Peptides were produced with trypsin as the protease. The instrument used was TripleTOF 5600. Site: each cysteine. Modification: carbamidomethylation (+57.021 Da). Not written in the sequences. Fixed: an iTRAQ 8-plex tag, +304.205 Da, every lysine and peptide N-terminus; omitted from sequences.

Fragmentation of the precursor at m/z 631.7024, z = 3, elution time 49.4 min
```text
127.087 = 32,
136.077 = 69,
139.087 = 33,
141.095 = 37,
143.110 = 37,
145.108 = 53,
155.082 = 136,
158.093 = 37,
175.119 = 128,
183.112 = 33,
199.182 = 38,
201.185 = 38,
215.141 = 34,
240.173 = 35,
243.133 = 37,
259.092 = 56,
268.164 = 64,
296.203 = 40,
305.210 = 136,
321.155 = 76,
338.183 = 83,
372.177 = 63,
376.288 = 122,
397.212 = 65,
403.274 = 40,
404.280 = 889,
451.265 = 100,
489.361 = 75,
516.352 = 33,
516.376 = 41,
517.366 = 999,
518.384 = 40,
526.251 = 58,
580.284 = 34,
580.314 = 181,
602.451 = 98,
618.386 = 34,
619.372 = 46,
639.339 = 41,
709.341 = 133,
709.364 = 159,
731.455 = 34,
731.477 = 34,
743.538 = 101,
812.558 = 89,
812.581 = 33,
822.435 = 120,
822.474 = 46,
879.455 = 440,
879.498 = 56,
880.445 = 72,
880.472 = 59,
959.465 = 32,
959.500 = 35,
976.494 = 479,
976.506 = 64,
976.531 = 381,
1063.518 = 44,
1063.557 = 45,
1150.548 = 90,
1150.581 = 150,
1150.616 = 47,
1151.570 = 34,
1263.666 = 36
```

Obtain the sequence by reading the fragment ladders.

Precursor: m/z 631.7024; charge: 3+; neutral mass: 1892.085 Da.

Reading from the C-terminal end, the y series starts at water plus a proton (19.018):
y1 175.119: +156.101 = R
y2 338.183: +163.064 = Y
y3 451.265: +113.082 = L/I
y4 580.314: +129.049 = E
y5 709.341: +129.027 = E
y6 822.435: +113.094 = L/I
y7 879.455: +57.020 = G
y8 976.506: +97.051 = P
y9 1063.557: +87.051 = S
y10 1150.581: +87.024 = S
y11 1263.666: +113.085 = L/I
Mass difference, last y ion to MH+: 629.43 = an unassigned stretch

b series (read from the N-terminus; start 1.007, a proton):
b1 404.280: +403.273 = V with the terminal +304.21
b2 517.366: +113.086 = L/I
b4 743.538: +226.172 = a mass that would fit L/I + L/I

Between the cleavages of b 517.366 and y 1263.666, by the precursor mass: 113.07 = L/I

The matched peptide is VLLLSSPGLEELYR, calculated mass 1892.093 Da. Telling L from I takes more than these masses.

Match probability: 0.99
What each peak is: int PG-CO (127.087); immonium Y (136.077); int PG (155.082); y1-NH3+ (158.093); y1+ (175.119); int LE-CO (215.141); int LE (243.133); int EE (259.092); int PGL (268.164); y2-NH3+ (321.155); y2+ (338.183); int LEE (372.177); a1+ (376.288); int PGLE (397.212); b1+ (404.280); y3+ (451.265); a2+ (489.361); b2+ (517.366); int PGLEE (526.251); y4+ (580.314); a3+ (602.451); int PGLEEL (639.339); y5+ (709.341); b4+ (743.538); b5-H2O+ (812.558); y6+ (822.435); y7+ (879.455); y8-NH3+ (959.500); y8+ (976.506); y9+ (1063.557); y10+ (1150.581); y11+ (1263.666)